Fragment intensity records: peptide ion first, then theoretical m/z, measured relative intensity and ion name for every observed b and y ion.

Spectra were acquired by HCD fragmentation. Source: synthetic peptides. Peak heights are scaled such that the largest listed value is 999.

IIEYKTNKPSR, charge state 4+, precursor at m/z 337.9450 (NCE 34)
175.119 (789)(y1+) 180.106 (120)(y3++) 227.175 (30)(b2+) 262.151 (180)(y2+)
301.174 (30)(y5++) 351.698 (80)(y6++) 359.204 (999)(y3+) 415.746 (230)(y7++)
487.299 (170)(y4+) 497.277 (180)(y8++) 561.799 (90)(y9++) 601.342 (280)(y5+)
702.389 (609)(y6+) 830.484 (130)(y7+)

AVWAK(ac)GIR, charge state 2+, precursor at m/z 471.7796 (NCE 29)
171.113 (180)(b2+) 175.119 (70)(y1+) 288.203 (20)(y2+) 345.224 (190)(y3+)
357.192 (60)(b3+) 386.727 (400)(y6++) 428.229 (70)(b4+) 436.261 (20)(y7++)
515.330 (320)(y4+) 586.367 (589)(y5+) 598.335 (10)(b5+) 772.446 (999)(y6+)

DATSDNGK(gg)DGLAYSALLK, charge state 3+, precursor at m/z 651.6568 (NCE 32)
147.113 (140)(y1+) 187.071 (430)(b2+) 260.197 (210)(y2+) 288.119 (180)(b3+)
373.281 (140)(y3+) 444.318 (130)(y4+) 531.350 (390)(y5+) 646.864 (50)(y11++)
661.242 (30)(b7+) 675.375 (60)(y12++) 694.413 (659)(y6+) 732.396 (60)(y13++)
765.451 (999)(y7+) 789.910 (30)(y14++) 833.426 (70)(y15++) 878.535 (130)(y8+)
883.950 (80)(y16++) 935.556 (300)(y9+) 1050.583 (490)(y10+) 1075.429 (50)(b10+)
1292.721 (20)(y11+) 1349.742 (40)(y12+)

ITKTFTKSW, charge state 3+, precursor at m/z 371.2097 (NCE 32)
205.097 (649)(y1+) 215.139 (80)(b2+) 292.129 (679)(y2+) 420.224 (999)(y3+)
444.282 (40)(b4+) 449.245 (240)(y7++) 499.769 (160)(y8++) 521.272 (759)(y4+)
668.340 (420)(y5+) 769.388 (869)(y6+)